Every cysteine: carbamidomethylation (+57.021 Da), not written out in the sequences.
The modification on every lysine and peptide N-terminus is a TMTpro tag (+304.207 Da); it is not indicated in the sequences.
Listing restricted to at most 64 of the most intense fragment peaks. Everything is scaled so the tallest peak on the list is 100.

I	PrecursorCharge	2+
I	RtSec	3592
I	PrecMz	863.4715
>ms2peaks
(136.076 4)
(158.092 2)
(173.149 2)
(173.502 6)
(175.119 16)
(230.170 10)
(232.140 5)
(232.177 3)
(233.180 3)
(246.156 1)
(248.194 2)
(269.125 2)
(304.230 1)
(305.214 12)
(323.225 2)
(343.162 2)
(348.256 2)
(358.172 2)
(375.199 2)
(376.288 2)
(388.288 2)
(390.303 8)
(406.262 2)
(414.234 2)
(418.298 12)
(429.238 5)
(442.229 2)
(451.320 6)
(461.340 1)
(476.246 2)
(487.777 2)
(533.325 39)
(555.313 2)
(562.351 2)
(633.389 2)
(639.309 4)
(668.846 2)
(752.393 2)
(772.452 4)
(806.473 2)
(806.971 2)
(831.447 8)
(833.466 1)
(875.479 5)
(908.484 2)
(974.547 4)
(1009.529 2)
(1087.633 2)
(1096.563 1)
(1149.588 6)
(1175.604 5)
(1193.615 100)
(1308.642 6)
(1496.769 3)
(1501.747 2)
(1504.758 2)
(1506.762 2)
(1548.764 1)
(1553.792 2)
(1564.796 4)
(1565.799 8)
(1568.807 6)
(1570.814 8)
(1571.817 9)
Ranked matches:
- IDPSTGVLYTAER, probability 99%
Elemental formula: C70[13C]7H125N17[15N]2O25; Theoretical neutral mass: 1724.9270 Da; Cleavages seen: 11 of 12; Source protein: Protocadherin Fat 3 (Fat3, Q8R508); Organism: Rattus norvegicus; Observed mass: 1724.928 Da
Peak annotations: 175.119 y1, 375.199 y3, 476.246 y4, 639.309 y5, 752.393 y6, 908.484 y8, 1009.529 y9, 1096.563 y10, 1193.615 y11, 1308.642 y12, 418.298 b1, 533.325 b2, 875.479 b6, 974.547 b7, 1087.633 b8, 158.092 y1-NH3, 358.172 y3-NH3, 1175.604 y11-H2O, 390.303 a1, 343.162 internal PSTG, 442.229 internal PSTGV, 555.313 internal PSTGVL, 136.076 Y immonium, 305.214 intact tag

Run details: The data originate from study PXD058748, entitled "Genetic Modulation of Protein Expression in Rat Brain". Sample: Rattus norvegicus. Recorded for this sample: material: whole brain. Proteolytic enzyme: trypsin. The mass spectrometer used was Orbitrap Fusion, with HCD as the fragmentation method.